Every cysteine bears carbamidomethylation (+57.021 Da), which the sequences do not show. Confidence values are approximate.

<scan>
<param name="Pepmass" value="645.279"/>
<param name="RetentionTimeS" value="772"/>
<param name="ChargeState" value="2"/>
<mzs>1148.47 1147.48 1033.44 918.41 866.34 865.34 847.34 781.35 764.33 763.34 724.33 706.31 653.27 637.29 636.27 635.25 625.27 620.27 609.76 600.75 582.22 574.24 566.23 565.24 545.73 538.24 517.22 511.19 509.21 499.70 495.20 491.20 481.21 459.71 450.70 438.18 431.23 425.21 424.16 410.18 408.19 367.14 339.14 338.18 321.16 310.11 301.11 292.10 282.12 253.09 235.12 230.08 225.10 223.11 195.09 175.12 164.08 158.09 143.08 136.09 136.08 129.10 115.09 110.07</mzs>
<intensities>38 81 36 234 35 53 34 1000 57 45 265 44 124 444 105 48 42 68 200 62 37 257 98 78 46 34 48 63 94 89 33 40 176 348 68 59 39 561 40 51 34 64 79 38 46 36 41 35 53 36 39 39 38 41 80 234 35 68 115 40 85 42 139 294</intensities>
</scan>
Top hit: AAGGDHGSPDSYR
Confidence in the match: firm
Not ruled out: -
Calculated monoisotopic mass: 1288.5432 Da
Share of listed intensity explained: 89%
Backbone bonds with an ion: 11 of 12
Precursor neutral mass: 1288.543 Da
Residues whose order the peaks leave open: P9-D10
Assignments: 110.07 [immonium H], 115.09 [a2], 136.08 [immonium Y], 143.08 [b2], 158.09 [y1-NH3], 175.12 [y1], 195.09 [HG internal], 225.10 [DH-CO internal], 230.08 [GGD internal], 253.09 [DH internal], 282.12 [HGS internal], 301.11 [AGGD internal], 310.11 [GDH internal], 321.16 [y2-NH3], 338.18 [y2], 367.14 [GGDH internal], 408.19 [y3-NH3], 425.21 [y3], 450.70 [y8-H2O++], 459.71 [y8++], 481.21 [a6], 491.20 [b6-H2O], 509.21 [b6], 517.22 [y9++], 538.24 [a7], 545.73 [y10++], 565.24 [y11-H2O++], 566.23 [b7], 574.24 [y11++], 600.75 [y12-H2O++], 609.76 [y12++], 620.27 [y5-NH3], 625.27 [a8], 635.25 [b8-H2O], 636.27 [p-H2O++], 637.29 [y5], 653.27 [b8], 706.31 [y6-H2O], 724.33 [y6], 763.34 [y7-H2O], 764.33 [y7-NH3], 781.35 [y7], 847.34 [b10-H2O], 865.34 [b10], 918.41 [y8], 1033.44 [y9], 1147.48 [y11]

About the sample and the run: Recorded for this sample: run type: standard. Precursors were fragmented using HCD. Source: synthetic peptides.